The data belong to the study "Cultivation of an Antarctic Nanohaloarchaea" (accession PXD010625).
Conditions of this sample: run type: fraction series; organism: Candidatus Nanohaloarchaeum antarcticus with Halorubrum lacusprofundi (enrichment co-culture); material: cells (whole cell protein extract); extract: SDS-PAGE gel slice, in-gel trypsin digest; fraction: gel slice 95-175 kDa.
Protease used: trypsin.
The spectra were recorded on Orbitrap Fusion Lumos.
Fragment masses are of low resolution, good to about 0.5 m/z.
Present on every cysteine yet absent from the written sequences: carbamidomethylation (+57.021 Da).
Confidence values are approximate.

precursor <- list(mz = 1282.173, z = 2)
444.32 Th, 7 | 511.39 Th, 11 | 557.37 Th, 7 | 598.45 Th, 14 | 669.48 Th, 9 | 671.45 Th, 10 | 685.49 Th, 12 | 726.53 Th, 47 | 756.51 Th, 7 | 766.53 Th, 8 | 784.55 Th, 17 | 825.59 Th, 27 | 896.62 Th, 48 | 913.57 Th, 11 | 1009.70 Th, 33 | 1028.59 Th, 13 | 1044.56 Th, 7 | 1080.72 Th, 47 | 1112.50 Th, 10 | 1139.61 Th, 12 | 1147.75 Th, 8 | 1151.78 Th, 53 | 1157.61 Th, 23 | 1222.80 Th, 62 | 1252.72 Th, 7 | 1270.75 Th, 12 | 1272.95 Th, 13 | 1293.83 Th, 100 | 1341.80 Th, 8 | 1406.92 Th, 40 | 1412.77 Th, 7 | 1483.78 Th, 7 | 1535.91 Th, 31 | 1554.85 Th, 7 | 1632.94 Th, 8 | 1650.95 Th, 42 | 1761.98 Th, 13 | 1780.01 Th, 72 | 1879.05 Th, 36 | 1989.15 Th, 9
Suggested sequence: LGGISEQVEDEIAAAALAVGASHAGVK (confident, 99%)
Elemental formula: C110H183N31O39 | Explained intensity: 97%
Explained peaks: 511.39 is y5, 557.37 is b6, 598.45 is y6, 669.48 is y7, 685.49 is b7, 726.53 is y8, 756.51 is a8, 766.53 is b8-H2O, 784.55 is b8, 825.59 is y9, 896.62 is y10, 913.57 is b9, 1009.70 is y11, 1028.59 is b10, 1080.72 is y12, 1112.50 is y23 2+, 1139.61 is b11-H2O, 1151.78 is y13, 1157.61 is b11, 1222.80 is y14, 1252.72 is b12-H2O, 1270.75 is b12, 1272.95 is parent-H2O 2+, 1293.83 is y15, 1341.80 is b13, 1406.92 is y16, 1412.77 is b14, 1483.78 is b15, 1535.91 is y17, 1554.85 is b16, 1632.94 is y18-H2O, 1650.95 is y18, 1761.98 is y19-H2O, 1780.01 is y19, 1879.05 is y20, 1989.15 is y21-H2O